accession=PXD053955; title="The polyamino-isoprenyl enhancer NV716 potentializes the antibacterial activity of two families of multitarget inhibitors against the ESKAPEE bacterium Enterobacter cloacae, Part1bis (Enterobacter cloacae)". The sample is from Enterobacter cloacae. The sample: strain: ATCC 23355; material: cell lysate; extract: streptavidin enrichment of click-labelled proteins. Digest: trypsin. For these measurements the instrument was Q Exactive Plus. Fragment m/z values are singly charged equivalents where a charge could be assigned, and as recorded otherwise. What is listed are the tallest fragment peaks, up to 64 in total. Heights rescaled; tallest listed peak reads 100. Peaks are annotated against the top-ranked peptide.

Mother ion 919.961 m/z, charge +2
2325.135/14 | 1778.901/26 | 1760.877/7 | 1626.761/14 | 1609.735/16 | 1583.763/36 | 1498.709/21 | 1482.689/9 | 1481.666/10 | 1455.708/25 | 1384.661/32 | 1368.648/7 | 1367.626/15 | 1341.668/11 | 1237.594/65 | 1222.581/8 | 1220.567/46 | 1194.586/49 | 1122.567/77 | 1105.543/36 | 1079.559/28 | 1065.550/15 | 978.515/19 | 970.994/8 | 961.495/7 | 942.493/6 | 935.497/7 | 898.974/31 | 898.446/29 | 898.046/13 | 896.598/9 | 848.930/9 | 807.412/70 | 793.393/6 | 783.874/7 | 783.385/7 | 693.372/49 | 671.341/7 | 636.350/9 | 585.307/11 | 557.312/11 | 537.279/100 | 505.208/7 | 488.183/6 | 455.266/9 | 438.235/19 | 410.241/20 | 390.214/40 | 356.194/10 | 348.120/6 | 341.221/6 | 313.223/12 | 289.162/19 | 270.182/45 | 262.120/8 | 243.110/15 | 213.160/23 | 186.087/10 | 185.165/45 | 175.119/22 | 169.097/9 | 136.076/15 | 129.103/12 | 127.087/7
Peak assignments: 175.119 y1 +R, 289.162 y2 +N, 390.214 y3 +T, 537.279 y4 +F, 636.350 y5 +V, 693.372 y6 +G, 807.412 y7 +N, 978.515 y8 +K(carb), 1065.550 y9 +S, 1122.567 y10 +G, 1237.594 y11 +D, 1384.661 y12 +F, 1498.709 y13 +N, 1626.761 y15 +GA, 213.160 b2 +VL, 270.182 b3 +G, 341.221 b4 +A, 455.266 b5 +N, 961.495 y8-17, 1105.543 y10-17, 1220.567 y11-17, 1367.626 y12-17, 1481.666 y13-17, 1609.735 y15-17, 438.235 b5-17, 585.307 b6-17, 185.165 a2, 313.223 a4, 186.087 internal AN, 243.110 internal GAN, 262.120 internal NF, 356.194 internal LGAN, 1368.648 y12-17 isotope, 1482.689 y13-17 isotope
ID: VLGANFDGSK(carb)NGVFTNR, 90%
Molecular formula: C79H123N25O26 | Theoretical neutral mass: 1837.9071 Da | Bond coverage: 15 of 16 | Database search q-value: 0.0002 | Order not fixed by the main ion series: V1-L2